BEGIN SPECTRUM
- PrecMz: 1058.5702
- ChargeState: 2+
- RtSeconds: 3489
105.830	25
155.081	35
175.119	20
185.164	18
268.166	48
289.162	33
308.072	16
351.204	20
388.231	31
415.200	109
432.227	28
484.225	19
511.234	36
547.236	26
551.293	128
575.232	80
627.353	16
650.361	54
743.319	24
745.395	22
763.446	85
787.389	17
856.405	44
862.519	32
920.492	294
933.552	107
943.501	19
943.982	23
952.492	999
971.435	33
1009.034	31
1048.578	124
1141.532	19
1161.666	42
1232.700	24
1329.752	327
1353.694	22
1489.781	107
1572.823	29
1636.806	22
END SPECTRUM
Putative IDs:
#1 VLPGLM[Oxidation]C[Carbamidomethyl]PAIDAVLVYVNR (0.99)
Chemical formula: C95H158N24O26S2
Bond coverage: 16 of 18
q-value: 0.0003
Order not shown by the fragments: P3-L5
Identified fragments: y1 (175.12) | y2 (289.16) | y3 (388.23) | y4 (551.29) | y5 (650.36) | y6 (763.45) | y7 (862.52) | y8 (933.55) | y9 (1048.58) | y10 (1161.67) | y11 (1232.70) | y12 (1329.75) | y13 (1489.78) | y13(2+) (745.40) | y14 (1636.81) | y17(2+) (952.49) | y18(2+) (1009.03) | b6 (627.35) | b7 (787.39) | b13 (1353.69) | y14-64 (1572.82) | y17-64(2+) (920.49) | y17-17(2+) (943.98) | a2 (185.16) | PG internal (155.08) | LPG internal (268.17) | M[Oxidation]C[Carbamidomethyl] internal (308.07) | PGLM[Oxidation] internal (415.20) | PGLM[Oxidation]C[Carbamidomethyl] internal (575.23)

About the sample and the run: Sample details: run type: standard; material: synthetic tryptic peptide pool. Spectra were recorded on Orbitrap Fusion ETD using HCD fragmentation. These are synthetic peptides, not a digest.